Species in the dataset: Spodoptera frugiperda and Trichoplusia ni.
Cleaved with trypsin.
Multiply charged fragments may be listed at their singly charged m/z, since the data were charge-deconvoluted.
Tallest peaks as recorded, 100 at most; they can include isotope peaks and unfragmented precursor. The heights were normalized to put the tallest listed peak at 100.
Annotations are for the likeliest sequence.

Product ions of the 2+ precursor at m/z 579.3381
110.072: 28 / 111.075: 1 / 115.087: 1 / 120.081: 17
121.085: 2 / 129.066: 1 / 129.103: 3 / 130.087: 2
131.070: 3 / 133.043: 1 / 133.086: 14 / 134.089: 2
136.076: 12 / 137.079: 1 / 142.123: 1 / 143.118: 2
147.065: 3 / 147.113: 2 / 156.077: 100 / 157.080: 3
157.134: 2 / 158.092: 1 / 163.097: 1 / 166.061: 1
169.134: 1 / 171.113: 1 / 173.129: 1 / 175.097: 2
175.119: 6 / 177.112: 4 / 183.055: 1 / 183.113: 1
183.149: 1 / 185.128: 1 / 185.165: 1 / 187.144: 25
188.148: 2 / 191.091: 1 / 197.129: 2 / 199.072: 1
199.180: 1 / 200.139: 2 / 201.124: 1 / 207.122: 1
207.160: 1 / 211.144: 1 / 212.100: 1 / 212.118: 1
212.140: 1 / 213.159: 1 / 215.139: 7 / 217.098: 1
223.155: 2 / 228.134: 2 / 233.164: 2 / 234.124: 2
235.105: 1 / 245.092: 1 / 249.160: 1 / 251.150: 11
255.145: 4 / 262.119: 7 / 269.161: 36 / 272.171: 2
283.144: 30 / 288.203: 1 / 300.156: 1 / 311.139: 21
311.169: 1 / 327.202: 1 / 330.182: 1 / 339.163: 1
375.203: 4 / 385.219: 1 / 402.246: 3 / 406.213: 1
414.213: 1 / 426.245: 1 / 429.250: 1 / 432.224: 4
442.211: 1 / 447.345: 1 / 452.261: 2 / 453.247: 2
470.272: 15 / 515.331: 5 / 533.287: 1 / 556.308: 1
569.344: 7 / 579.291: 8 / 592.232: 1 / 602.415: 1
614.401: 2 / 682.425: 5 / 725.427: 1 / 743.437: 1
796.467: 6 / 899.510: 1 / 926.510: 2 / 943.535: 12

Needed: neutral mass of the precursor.
1156.662 Da [(m/z − 1.00728) × 2].

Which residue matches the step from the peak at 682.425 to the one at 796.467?
The peaks are 114.042 apart, matching asparagine (N) with residue mass 114.043.

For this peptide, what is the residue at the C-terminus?
Arginine (R).

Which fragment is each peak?
175.119: y1, 272.171: y2, 470.272: y4, 569.344: y5, 682.425: y6, 796.467: y7, 943.535: y8, 215.139: b2, 158.092: y1-NH3, 255.145: y2-NH3, 452.261: y4-H2O, 453.247: y4-NH3, 926.510: y8-NH3, 197.129: b2-H2O, 187.144: a2, 327.202: int NLV, 375.203: int IFN, 120.081: imm(F), 121.085: imm(F) 13C, 188.148: a2 13C

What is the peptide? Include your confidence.
TIFNLVPTPR (high)

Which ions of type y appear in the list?
y1, y2, y4, y5, y6, y7 and y8.

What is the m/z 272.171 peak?
m/z 272.171 represents y2, namely the last 2 residues (PR), charge 1+.

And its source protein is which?
Uncharacterized protein LOC118278595 (LOC118278595, A0A9R0DHL6, Spodoptera frugiperda), residues 220 to 229; number of other genes with the same peptide: 1.